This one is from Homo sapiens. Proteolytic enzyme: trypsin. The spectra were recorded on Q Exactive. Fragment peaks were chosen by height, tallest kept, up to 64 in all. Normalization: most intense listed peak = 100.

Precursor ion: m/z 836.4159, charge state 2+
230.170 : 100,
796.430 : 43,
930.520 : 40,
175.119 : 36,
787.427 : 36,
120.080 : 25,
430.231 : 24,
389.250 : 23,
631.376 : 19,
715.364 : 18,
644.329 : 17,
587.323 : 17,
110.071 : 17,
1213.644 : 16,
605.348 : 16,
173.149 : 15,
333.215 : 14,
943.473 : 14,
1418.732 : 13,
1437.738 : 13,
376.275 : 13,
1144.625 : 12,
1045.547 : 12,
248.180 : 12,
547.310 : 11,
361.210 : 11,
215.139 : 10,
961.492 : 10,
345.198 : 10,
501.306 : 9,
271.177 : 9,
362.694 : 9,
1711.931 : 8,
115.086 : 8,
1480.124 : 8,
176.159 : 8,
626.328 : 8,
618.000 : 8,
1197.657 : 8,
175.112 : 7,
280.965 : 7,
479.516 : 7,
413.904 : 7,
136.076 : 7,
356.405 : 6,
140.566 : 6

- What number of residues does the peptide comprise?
  12 residues in total.

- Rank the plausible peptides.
  [TMT6plex]-MS[Phospho]VDAVEIETLR (0.99)

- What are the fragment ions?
  175.119 y1
215.139 internal TL
230.170 whole tag
271.177 y2-NH3
333.215 a1
361.210 b1
389.250 y3
430.231 b2-H3PO4
631.376 y5
644.329 b4-H3PO4
715.364 b5-H3PO4
787.427 p-H3PO4^2
930.520 y8
943.473 b7-H3PO4
1045.547 y9
1144.625 y10
1213.644 y11-H3PO4

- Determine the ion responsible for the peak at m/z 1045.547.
  What appears at m/z 1045.547 is y9, namely the last 9 residues (DAVEIETLR), charge 1+.

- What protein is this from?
  General transcription factor II-I (GTF2I, P78347), residues 102 to 113.

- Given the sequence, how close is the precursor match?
  The mass error is +1.1 ppm, as the calculated m/z is 836.4149.

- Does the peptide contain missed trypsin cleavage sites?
  Zero missed sites.